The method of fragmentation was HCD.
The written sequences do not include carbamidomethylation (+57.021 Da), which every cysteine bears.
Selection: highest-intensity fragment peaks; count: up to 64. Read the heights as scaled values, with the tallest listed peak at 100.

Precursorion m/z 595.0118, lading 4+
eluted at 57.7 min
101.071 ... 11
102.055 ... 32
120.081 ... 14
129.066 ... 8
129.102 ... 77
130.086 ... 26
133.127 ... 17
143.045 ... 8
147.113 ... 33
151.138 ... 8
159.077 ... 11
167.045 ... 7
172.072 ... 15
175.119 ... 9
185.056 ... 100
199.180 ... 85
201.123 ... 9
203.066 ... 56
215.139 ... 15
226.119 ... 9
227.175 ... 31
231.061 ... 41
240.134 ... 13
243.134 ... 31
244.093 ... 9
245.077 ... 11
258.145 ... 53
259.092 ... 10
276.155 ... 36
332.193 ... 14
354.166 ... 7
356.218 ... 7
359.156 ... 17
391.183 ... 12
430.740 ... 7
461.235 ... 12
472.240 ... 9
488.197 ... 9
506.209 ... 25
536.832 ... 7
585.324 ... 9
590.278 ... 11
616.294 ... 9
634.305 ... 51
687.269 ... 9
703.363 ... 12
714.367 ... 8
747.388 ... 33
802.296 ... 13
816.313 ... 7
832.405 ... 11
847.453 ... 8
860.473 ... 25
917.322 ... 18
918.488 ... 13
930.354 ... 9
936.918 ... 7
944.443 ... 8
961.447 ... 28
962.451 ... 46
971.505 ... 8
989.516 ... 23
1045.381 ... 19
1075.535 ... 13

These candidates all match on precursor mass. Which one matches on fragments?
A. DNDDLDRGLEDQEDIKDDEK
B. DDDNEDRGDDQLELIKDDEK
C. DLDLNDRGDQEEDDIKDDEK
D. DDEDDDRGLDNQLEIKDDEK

B.

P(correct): 99%
Annotated peaks:
m/z 101.07: immonium Q
m/z 102.06: immonium E
m/z 129.10: y1-H2O
m/z 130.09: y1-NH3
m/z 147.11: y1
m/z 203.07: a2
m/z 231.06: b2
m/z 258.15: y2-H2O
m/z 276.16: y2
m/z 356.22: int. LEL
m/z 359.16: int. KDD
m/z 391.18: y3
m/z 430.74: y7^2
m/z 472.24: int. IKDD
m/z 488.20: y4-H2O
m/z 506.21: y4
m/z 616.29: y5-H2O
m/z 634.31: y5
m/z 747.39: y6
m/z 860.47: y7
m/z 917.32: b8
m/z 971.51: y8-H2O
m/z 989.52: y8